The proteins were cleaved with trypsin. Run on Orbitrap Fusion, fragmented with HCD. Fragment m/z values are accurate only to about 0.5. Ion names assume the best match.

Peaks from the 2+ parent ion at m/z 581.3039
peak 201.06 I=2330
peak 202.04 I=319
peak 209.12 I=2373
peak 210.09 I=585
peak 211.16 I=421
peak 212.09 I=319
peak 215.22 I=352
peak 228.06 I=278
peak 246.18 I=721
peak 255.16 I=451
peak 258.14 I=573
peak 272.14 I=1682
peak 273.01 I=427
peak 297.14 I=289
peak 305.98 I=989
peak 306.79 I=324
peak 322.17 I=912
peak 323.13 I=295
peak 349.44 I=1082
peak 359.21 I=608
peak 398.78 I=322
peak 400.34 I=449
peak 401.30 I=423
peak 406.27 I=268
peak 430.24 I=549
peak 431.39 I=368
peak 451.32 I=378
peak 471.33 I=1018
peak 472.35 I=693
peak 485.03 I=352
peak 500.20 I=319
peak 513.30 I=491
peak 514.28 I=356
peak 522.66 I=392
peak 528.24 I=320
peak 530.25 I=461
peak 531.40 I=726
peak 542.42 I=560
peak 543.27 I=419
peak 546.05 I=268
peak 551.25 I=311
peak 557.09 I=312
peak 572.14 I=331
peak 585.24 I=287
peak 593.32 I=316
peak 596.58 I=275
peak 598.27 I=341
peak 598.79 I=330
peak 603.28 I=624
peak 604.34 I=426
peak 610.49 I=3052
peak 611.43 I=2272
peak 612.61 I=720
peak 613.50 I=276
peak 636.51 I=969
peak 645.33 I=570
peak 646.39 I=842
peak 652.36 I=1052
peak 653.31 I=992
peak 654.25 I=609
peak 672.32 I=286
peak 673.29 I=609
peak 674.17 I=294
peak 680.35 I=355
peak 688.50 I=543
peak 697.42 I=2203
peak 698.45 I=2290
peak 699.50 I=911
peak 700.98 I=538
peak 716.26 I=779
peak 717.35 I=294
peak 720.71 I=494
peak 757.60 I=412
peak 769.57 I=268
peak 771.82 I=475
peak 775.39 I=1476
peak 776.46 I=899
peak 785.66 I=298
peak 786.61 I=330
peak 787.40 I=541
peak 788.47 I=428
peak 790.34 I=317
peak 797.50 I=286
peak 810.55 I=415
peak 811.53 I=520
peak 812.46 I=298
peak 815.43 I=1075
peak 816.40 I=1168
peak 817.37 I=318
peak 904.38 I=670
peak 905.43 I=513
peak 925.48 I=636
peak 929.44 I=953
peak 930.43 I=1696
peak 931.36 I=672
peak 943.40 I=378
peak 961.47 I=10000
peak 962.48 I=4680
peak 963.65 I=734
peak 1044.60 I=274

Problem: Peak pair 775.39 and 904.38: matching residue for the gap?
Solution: Gap of 128.99 observed, consistent with residue mass 129.04 for glutamate (E).

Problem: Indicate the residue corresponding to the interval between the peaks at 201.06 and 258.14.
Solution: A residue mass of 57.02, that of glycine (G), matches the observed gap of 57.08.

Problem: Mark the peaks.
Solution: {"246.18": "y(2)", "430.24": "y(4)", "531.40": "y(5)", "646.39": "y(6)", "775.39": "y(7)", "904.38": "y(8)", "961.47": "y(9)", "201.06": "b(2)", "258.14": "b(3)", "513.30": "y(5)-18", "776.46": "y(7) 13C", "962.48": "y(9) 13C"}

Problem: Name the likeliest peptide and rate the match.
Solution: SIGEEDTALVK
How sure: 0.99

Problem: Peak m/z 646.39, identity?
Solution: That peak, m/z 646.39, is y(6): the last 6 residues (DTALVK), charge 1+.

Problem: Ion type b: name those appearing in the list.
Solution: b2 and b3.

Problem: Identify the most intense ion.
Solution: At m/z 961.47: y(9), corresponding to the last 9 residues (GEEDTALVK), charge 1+.